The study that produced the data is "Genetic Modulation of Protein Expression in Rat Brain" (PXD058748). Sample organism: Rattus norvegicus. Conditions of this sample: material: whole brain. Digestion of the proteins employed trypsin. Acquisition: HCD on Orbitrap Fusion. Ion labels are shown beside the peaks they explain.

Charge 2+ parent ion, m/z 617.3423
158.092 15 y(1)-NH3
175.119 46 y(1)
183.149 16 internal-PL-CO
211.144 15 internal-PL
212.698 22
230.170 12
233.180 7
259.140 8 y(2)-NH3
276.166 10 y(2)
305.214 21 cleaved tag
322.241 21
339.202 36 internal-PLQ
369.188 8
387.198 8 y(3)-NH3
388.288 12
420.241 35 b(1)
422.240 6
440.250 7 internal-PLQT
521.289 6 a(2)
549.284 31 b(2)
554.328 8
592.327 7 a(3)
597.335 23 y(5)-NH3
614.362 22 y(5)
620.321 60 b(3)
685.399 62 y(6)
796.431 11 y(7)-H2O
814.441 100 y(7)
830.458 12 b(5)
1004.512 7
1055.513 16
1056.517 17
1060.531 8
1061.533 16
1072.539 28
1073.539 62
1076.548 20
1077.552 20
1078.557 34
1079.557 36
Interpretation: (+304.21)-DEAPLQTR (0.99)
Theoretical neutral mass: 1232.6686 Da; Matched intensity: 60%; Backbone bonds with an ion: 6 of 7; Organism: Rattus norvegicus